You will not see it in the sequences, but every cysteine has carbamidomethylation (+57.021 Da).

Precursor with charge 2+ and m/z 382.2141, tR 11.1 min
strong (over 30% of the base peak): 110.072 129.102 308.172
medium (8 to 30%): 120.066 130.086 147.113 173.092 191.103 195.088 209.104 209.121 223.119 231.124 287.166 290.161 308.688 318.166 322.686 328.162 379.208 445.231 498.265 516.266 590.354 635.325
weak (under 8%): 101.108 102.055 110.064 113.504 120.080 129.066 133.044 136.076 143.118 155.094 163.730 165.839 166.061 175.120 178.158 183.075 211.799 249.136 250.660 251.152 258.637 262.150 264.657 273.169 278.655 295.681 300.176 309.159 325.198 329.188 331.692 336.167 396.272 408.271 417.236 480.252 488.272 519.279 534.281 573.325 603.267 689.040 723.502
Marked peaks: {"imm H": 110.072, "internal-HGL": 308.172, "b5++": 287.166, "y6": 635.325, "y3": 328.162, "y1": 120.066, "internal-HGLH": 445.231, "y6++": 318.166, "y5": 498.265, "internal-GLHA": 379.208, "y2-H2O": 173.092, "y2": 191.103, "b6++": 322.686, "b5-NH3++": 278.655, "y1-H2O": 102.055, "y5-H2O": 480.252, "b5": 573.325, "a1": 101.108, "y6-H2O++": 309.159, "b2-NH3": 249.136}
What it could be:
1. KHGLHAT (prob. 0.95)
Modified residues: none; Calculated mass: 762.4137 Da; Share of listed intensity explained: 47%; Stretches of unproven order: G3-L4

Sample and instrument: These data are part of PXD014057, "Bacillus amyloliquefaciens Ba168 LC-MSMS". Sampled organism(s): Bacillus amyloliquefaciens. The sample: strain: Ba168 (CGMCC 6462); material: culture supernatant proteins; medium: inorganic nitrogen medium (glucose, ammonium sulfate); time: 72 h; extract: ammonium sulfate precipitate, tryptic digest. Digestion was done with trypsin. Which instrument? Q Exactive.